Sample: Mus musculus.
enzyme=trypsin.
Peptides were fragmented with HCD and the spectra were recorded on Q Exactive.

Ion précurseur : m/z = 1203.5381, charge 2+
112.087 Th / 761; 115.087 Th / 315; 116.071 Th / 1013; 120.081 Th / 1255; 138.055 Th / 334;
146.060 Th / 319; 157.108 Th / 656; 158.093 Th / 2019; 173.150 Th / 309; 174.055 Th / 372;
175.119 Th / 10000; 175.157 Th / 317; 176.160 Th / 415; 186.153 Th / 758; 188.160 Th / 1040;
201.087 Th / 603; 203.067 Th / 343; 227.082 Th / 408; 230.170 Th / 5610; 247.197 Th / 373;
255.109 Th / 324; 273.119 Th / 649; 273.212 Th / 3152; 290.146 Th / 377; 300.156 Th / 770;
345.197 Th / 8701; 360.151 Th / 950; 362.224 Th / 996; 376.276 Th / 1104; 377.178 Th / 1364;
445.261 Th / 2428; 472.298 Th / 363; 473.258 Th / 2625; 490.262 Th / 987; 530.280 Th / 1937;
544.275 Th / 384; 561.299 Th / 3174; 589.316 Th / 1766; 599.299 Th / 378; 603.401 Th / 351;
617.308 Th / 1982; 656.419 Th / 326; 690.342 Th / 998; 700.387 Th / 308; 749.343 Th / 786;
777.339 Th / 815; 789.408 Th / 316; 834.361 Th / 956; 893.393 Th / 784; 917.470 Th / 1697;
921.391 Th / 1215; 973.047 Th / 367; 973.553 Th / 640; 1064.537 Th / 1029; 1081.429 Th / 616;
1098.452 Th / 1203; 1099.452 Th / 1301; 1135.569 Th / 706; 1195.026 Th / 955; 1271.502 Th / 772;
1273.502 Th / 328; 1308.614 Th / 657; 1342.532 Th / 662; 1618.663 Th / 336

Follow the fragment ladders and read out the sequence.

The precursor sits at m/z 1203.5381 with charge 2+, so the neutral mass is 2405.062 Da.

y fragments, read from the C-terminus, starting with one water and one proton (19.018):
y1 175.119: +156.101 = R
y2 290.146: +115.027 = D
y3 377.178: +87.032 = S
y4 490.262: +113.084 = L/I
y5 561.299: +71.037 = A
y6 690.342: +129.043 = E
y7 789.408: +99.066 = V
y ion 917.470: +128.062 = a gap that could be Q, or A + G
y ion 1064.537: +147.067 = F
y ion 1135.569: +71.032 = A
Intact peptide (MH+) less the final y ion: 1270.50 = an unassigned stretch

b series, N-terminal residue first, counted from a proton (1.007):
b1 345.197: +344.190 = D with the terminal +229.16
b2 473.258: +128.061 = Q
b3 530.280: +57.022 = G
b4 617.308: +87.028 = S
b5 777.339: +160.031 = C(+57.02)
b6 834.361: +57.022 = G
b7 921.391: +87.030 = S
b8 1081.429: +160.038 = C(+57.02)
b9 1271.502: +190.073 = W(+3.99)
b10 1342.532: +71.030 = A

What the steps support is (+229.16)-DQGSC(+57.02)GSC(+57.02)W(+3.99)AF(128.062 Da)VEALSDR; they leave the rest open. Any L could be I.

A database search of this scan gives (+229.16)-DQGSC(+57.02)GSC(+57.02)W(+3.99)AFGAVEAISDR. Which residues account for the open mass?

Gap 128.062 -> GA (128.059)
Peptide mass: 2405.058 Da (calculated).

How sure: 90%
Annotated peaks: [(112.087, "imm R-NH3"), (120.081, "imm F"), (157.108, "y1-H2O"), (158.093, "y1-NH3"), (175.119, "y1"), (201.087, "internal-EA"), (203.067, "internal-SD"), (230.170, "cleaved tag"), (273.119, "y2-NH3"), (290.146, "y2"), (300.156, "internal-AVE"), (345.197, "b1"), (360.151, "y3-NH3"), (377.178, "y3"), (445.261, "a2"), (473.258, "b2"), (490.262, "y4"), (530.280, "b3"), (544.275, "y5-NH3"), (561.299, "y5"), (589.316, "a4"), (599.299, "b4-H2O"), (617.308, "b4"), (690.342, "y6"), (749.343, "a5"), (777.339, "b5"), (789.408, "y7"), (834.361, "b6"), (893.393, "a7"), (917.470, "y9"), (921.391, "b7"), (1064.537, "y10"), (1081.429, "b8"), (1135.569, "y11"), (1195.026, "prec-NH3 2+"), (1271.502, "b9"), (1308.614, "y12-NH3"), (1342.532, "b10")]